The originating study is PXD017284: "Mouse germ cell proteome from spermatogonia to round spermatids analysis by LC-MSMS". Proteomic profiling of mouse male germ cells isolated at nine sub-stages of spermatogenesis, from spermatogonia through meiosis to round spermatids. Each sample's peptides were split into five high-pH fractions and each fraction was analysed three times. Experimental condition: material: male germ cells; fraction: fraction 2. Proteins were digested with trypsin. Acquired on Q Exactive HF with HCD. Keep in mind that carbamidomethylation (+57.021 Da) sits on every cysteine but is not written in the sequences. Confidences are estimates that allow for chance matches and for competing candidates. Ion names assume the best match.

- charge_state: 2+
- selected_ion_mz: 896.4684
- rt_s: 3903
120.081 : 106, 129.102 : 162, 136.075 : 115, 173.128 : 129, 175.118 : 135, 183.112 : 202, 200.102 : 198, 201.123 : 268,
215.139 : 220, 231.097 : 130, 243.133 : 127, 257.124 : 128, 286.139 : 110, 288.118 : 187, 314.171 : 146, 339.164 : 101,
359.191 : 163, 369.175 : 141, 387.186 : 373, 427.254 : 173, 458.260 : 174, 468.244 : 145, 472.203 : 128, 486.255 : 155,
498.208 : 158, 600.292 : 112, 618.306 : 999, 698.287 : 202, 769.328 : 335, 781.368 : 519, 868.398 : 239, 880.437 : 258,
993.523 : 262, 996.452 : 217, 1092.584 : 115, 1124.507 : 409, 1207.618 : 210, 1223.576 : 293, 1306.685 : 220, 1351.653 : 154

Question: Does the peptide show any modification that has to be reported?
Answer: None.

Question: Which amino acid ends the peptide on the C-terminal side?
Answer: K, lysine.

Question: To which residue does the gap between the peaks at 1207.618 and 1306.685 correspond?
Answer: The difference is 99.067, which corresponds to valine (V), residue mass 99.068.

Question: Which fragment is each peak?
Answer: y6 (618.306) | y7 +Y (781.368) | y8 +V (880.437) | y9 +I (993.523) | y10 +V (1092.584) | y11 +D (1207.618) | y12 +V (1306.685) | b2 +VT (201.123) | b4 +EG (387.186) | b5 +V (486.255) | y1-H2O (129.102) | y6-H2O (600.292) | b2-H2O (183.112) | b4-H2O (369.175) | b5-H2O (468.244) | a2 (173.128) | a4 (359.191) | a5 (458.260) | internal TE (231.097) | internal EGV (286.139) | internal TEG (288.118) | internal VDVI (427.254) | internal PSATD (472.203) | immonium Y (136.075)

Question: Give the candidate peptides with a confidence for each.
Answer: VTEGVVDVIVYPSATDK
Conf.: almost certain
Probably mixed in: ELAQQVQQVAAEYCR [z=2] - y1 (175.118) | b2 (243.133) | b3 (314.171) | y3 (498.208) | y5 (698.287) | y6 (769.328) | y7 (868.398) | y8 (996.452) | y9 (1124.507) | y10 (1223.576)